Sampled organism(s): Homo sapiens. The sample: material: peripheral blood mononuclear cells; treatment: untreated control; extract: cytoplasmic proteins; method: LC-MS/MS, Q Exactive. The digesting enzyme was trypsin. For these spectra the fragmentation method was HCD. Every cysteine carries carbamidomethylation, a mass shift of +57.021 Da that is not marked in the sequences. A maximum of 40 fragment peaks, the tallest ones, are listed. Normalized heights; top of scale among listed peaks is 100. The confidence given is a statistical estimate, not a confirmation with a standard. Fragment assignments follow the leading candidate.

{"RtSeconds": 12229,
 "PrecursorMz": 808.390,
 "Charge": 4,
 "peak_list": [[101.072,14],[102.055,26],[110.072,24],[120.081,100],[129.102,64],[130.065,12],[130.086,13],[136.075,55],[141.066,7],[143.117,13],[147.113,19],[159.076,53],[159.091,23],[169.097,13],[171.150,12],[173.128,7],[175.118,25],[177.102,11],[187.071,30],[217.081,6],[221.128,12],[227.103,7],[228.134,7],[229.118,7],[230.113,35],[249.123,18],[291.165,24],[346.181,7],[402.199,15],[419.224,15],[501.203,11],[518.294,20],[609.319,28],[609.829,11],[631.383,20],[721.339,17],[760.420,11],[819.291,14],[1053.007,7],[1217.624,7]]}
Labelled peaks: 101.072 is imm(Q); 102.055 is imm(E); 120.081 is imm(F); 129.102 is y1-H2O+; 130.086 is y1-NH3+; 147.113 is y1+; 159.076 is a2+; 159.091 is imm(W); 187.071 is b2+; 217.081 is int(SE); 228.134 is int(LN); 229.118 is int(EV); 291.165 is y3+; 402.199 is y4-NH3+; 419.224 is y4+; 518.294 is y5+; 631.383 is y6+; 760.420 is y7+
Peptide matches:
1. DAEDWFFSKTEELNREVATNSELVQSGK selected as M+1 (0.85)
Modifications: none | Backbone bonds with an ion: 7 of 27 | Species: Homo sapiens | Precursor neutral mass: 3229.531 Da (M+1 peak)